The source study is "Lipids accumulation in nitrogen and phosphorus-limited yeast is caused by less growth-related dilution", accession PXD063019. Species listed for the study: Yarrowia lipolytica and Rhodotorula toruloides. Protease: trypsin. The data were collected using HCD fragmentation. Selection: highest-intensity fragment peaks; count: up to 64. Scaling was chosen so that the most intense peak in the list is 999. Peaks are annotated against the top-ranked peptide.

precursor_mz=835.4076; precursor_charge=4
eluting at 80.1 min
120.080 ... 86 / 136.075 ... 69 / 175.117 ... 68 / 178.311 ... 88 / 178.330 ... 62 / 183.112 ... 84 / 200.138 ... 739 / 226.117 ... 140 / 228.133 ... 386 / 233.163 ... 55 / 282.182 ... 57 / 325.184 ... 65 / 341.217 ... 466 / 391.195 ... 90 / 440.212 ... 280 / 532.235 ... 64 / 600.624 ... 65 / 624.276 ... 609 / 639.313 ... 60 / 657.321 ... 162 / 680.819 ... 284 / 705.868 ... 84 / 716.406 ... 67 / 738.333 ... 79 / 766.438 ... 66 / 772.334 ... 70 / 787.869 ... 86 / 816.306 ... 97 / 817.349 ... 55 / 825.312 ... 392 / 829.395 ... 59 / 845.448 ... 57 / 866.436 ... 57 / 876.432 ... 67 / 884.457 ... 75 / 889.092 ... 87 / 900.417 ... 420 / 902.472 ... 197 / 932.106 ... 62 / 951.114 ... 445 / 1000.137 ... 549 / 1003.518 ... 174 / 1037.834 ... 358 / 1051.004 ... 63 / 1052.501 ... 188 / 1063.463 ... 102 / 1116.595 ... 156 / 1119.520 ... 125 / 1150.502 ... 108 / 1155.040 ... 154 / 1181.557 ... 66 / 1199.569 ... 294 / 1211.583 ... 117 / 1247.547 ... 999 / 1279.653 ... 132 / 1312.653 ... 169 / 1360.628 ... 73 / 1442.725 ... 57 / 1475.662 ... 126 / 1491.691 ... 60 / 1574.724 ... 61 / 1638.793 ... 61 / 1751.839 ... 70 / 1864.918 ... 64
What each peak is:
| m/z | ion |
|---|---|
| 120.08 | F immonium |
| 136.08 | Y immonium |
| 175.12 | y1 |
| 200.14 | a2 |
| 226.12 | internal PQ |
| 228.13 | b2 |
| 325.18 | internal VPQ |
| 341.22 | b3 |
| 440.21 | internal DVPQ |
| 532.24 | y8 2+ |
| 600.62 | y15 3+ |
| 624.28 | y10 2+ |
| 639.31 | y5-H2O |
| 657.32 | y5 |
| 680.82 | y11 2+ |
| 738.33 | y12 2+ |
| 772.33 | y6 |
| 787.87 | y13 2+ |
| 889.09 | y24 3+ |
| 932.11 | y25 3+ |
| 951.11 | y26 3+ |
| 1000.14 | y27 3+ |
| 1037.83 | y28 3+ |
| 1051.00 | y18 2+ |
| 1063.46 | y8 |
| 1119.52 | y19 2+ |
| 1150.50 | y9 |
| 1155.04 | y20 2+ |
| 1211.58 | y21 2+ |
| 1247.55 | y10 |
| 1360.63 | y11 |
| 1475.66 | y12 |
| 1574.72 | y13 |
Peptide call: NLLFGESGVLAHSDVPQVDLPSYQDHVMDR (99%)
Mods: none; Elemental formula: C146H224N40O48S; Monoisotopic mass: 3337.6037 Da; Error: -0.7 ppm; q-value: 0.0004; Observed mass: 3337.601 Da